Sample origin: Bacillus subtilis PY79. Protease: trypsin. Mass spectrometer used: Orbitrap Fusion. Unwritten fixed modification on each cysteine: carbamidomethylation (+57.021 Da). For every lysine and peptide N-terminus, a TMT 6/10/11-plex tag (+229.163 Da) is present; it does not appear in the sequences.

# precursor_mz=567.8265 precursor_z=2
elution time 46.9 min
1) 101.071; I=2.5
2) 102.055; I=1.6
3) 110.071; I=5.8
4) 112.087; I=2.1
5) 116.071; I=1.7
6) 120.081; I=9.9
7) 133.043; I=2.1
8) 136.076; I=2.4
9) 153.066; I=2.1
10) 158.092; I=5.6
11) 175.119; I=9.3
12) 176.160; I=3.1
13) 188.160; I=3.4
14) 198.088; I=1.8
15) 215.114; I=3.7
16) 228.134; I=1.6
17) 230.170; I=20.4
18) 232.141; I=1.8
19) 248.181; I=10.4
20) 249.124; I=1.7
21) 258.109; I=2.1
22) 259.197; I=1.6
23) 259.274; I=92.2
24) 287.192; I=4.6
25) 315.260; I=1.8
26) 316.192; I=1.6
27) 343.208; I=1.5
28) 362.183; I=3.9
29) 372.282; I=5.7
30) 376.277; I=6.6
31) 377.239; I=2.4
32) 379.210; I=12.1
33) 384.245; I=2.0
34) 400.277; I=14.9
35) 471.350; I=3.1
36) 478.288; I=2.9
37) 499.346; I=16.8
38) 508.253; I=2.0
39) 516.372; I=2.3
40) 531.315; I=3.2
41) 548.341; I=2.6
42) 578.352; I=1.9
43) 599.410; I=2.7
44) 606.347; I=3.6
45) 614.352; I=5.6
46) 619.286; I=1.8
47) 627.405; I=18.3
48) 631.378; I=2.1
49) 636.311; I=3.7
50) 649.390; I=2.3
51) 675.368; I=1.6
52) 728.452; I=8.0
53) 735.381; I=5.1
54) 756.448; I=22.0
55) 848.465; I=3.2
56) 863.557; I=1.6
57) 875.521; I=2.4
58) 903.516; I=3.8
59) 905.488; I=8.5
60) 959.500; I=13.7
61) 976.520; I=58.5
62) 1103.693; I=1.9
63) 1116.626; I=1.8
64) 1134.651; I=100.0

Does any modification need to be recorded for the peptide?
Nope.

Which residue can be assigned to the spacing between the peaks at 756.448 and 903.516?
The gap equals 147.068 and corresponds to phenylalanine (F), which has a residue mass of 147.068.

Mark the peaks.
101.071 = immonium Q; 102.055 = immonium E; 112.087 = immonium R-NH3; 120.081 = immonium F; 158.092 = y1-NH3; 175.119 = y1; 215.114 = y2-NH3; 230.170 = whole tag; 232.141 = y2; 259.197 = a1; 287.192 = b1; 362.183 = y3-NH3; 372.282 = a2; 379.210 = y3; 400.277 = b2; 471.350 = a3; 499.346 = b3; 508.253 = y4; 599.410 = a4; 619.286 = y5-NH3; 627.405 = b4; 636.311 = y5; 728.452 = a5; 735.381 = y6; 756.448 = b5; 848.465 = y7; 875.521 = a6; 903.516 = b6; 1134.651 = precursor

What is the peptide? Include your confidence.
1. GLVQEFGR | 99%